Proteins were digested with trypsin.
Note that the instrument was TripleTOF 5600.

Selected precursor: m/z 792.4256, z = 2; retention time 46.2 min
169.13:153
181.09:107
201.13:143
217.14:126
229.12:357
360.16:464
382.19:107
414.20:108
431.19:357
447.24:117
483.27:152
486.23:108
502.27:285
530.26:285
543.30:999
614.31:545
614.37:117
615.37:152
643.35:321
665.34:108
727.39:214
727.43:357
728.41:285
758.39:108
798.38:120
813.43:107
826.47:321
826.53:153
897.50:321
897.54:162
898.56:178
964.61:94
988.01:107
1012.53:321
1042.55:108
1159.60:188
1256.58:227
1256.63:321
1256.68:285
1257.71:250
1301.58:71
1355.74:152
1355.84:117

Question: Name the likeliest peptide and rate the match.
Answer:
- VEVPFDAVLAPPSSR	99%

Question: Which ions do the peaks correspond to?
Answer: [(543.30, "y5"), (614.31, "y6"), (360.16, "PFD internal"), (229.12, "b2"), (431.19, "PFDA internal"), (727.43, "y7"), (643.35, "PFDAVL internal"), (826.47, "y8"), (897.50, "y9"), (1012.53, "y10"), (530.26, "PFDAV internal"), (1256.68, "y12"), (1159.60, "y11"), (1355.74, "y13"), (201.13, "a2"), (758.39, "b7")]

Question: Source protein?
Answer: Plastid division protein PDV2 (Zm00014a_038269, A0A3L6DXB8, Zea mays), residues 306 to 320 (shared; other genes: 4).

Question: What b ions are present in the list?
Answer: b2 and b7.

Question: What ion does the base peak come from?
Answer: Ion y5 is the peak at m/z 543.30: the last 5 residues (PPSSR), charge 1+.